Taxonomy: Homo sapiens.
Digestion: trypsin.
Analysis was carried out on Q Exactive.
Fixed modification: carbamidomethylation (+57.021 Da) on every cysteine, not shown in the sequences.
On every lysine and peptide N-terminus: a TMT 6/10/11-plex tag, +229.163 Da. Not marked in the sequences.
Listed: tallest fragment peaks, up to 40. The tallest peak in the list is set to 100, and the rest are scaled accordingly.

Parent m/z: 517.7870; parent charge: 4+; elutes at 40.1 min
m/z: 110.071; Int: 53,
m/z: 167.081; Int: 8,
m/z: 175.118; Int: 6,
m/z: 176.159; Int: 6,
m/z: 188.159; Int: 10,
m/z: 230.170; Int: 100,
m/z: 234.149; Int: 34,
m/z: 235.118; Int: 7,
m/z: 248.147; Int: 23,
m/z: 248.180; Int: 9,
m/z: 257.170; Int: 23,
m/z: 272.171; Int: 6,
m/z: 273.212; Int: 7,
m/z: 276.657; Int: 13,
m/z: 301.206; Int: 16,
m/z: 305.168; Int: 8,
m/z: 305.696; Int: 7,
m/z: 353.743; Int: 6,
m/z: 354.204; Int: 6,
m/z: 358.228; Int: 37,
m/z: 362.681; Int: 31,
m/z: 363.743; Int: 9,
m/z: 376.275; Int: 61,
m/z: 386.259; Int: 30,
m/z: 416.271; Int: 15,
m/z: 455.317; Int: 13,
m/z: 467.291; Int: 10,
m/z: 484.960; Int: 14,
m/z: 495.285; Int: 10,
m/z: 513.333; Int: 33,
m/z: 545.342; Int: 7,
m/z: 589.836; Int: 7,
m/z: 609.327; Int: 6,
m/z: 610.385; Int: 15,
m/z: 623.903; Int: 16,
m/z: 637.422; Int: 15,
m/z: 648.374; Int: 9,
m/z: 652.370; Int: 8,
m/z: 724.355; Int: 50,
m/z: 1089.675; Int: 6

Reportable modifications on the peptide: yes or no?
Modified: yes (phosphorylation on S10).

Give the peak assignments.
  376.275 y_1
  513.333 y_2
  257.170 y_2^2
  610.385 y_3
  305.696 y_3^2
  301.206 b_1
  358.228 b_2
  495.285 b_3
  248.147 b_3^2
  276.657 b_4^2
  609.327 b_5
  305.168 b_5^2
  724.355 b_6
  362.681 b_6^2
  589.836 b_8^2
  623.903 y_7-H3PO4^2
  273.212 a_1
  467.291 a_3
  235.118 int. PH
  455.317 int. PK
  110.071 imm. H
  230.170 intact tag

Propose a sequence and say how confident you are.
AGHGGDPKLS[Phospho]PHK
Estimated probability: 0.99

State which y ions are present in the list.
y1, y2 and y3.

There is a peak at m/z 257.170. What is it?
m/z 257.170 is labelled y_2^2, which refers to the last 2 residues (HK), charge 2+.